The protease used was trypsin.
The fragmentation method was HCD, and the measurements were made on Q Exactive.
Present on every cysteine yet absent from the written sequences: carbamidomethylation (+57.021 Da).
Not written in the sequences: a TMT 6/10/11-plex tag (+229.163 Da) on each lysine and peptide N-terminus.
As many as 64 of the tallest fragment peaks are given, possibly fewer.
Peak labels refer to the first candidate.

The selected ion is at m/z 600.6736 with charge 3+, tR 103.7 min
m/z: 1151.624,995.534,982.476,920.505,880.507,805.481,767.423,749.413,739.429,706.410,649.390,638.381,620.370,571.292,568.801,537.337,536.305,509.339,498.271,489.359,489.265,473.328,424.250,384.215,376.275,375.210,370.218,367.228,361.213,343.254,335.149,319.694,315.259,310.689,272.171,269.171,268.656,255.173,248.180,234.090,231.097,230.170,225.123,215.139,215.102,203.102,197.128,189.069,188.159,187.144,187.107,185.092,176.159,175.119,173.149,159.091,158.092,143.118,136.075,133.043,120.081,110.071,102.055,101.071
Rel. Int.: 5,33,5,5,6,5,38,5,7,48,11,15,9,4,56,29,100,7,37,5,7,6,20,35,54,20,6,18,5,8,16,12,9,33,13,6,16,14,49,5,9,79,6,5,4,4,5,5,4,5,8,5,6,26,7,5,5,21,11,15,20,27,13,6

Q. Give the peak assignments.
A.
y(1): 376.275
y(2): 536.305
y(2)^2+: 268.656
y(3): 649.390
y(4): 706.410
y(5): 805.481
y(6): 920.505
b(1): 367.228
b(2): 424.250
b(3): 537.337
b(3)^2+: 269.171
b(4): 638.381
b(4)^2+: 319.694
b(5): 767.423
b(5)^2+: 384.215
b(6): 880.507
b(7): 995.534
b(7)^2+: 498.271
b(9): 1151.624
b(4)-H2O: 620.370
b(4)-H2O^2+: 310.689
b(5)-H2O: 749.413
b(5)-H2O^2+: 375.210
b(7)-H2O^2+: 489.265
a(3): 509.339
a(5): 739.429
int DV-CO: 187.107
int LT-CO: 187.144
int LT-H2O: 197.128
int TE-CO: 203.102
int DV: 215.102
int LT: 215.139
int TE: 231.097
immonium E: 102.055
immonium H: 110.071
immonium C(cam): 133.043
tag ion: 230.170

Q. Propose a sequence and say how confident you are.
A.
- HGLTELDVGICK - high, 99%